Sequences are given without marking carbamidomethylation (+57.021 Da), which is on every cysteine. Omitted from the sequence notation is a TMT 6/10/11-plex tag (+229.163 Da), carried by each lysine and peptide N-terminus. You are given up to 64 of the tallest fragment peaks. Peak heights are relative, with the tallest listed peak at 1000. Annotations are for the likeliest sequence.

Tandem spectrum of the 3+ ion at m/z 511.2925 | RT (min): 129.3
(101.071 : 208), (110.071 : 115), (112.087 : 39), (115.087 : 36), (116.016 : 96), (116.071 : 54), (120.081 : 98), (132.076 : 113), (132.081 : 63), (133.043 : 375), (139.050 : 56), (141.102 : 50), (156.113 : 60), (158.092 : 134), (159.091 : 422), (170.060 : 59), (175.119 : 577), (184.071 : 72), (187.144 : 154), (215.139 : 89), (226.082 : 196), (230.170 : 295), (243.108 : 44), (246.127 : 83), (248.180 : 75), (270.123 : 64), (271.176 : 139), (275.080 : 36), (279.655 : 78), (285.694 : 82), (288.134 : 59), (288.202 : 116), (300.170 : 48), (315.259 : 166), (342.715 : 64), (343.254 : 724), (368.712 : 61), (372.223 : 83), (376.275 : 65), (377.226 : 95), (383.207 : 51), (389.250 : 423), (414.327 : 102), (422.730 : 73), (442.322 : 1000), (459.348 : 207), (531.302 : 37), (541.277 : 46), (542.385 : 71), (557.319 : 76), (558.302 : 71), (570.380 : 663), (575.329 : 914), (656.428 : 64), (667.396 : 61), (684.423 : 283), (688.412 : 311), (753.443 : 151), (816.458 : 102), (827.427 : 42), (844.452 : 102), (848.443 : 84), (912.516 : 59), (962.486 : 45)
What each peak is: y1+ 175.119, y2+ 288.202, y3+ 389.250, y4+ 575.329, y5+ 688.412, y6+ 848.443, y7+ 962.486, b1+ 343.254, b2+ 442.322, b3+ 570.380, b4+ 684.423, b5+ 844.452, y1-NH3+ 158.092, y2-NH3+ 271.176, y3-NH3+ 372.223, y4-H2O+ 557.319, y4-NH3+ 558.302, y4-NH3++ 279.655, b4-NH3+ 667.396, b5-NH3+ 827.427, a1+ 315.259, a2+ 414.327, a3+ 542.385, a4+ 656.428, a5+ 816.458, internal TL-CO 187.144, internal TL 215.139, internal QN 243.108, internal WT-H2O 270.123, internal NC 275.080, internal WT 288.134, internal LW 300.170, immonium Q 101.071, immonium R-NH3 112.087, immonium C(cam) 133.043, immonium W 159.091, intact tag 230.170
Sequence: LVQNCLWTLR (prob. 99%)
Mods: only the fixed ones
Chemical formula: C66[13C]4H115N18[15N]O17S
Calculated monoisotopic mass: 1530.8544 Da
Mass error: +0.9 ppm
Share of listed intensity explained: 79%
Cleavages seen: 9 of 9
Observed mass: 1530.856 Da
Order not shown by the fragments: none

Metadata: Biological source: Mus musculus. The sample: material: primary lung fibroblasts; tmt channels: control, hypoosmotic, hyperosmotic, low temperature, high temperature (duplicates) mixed in one run. Proteolysis: trypsin. Mass spectrometer Q Exactive, fragmentation HCD.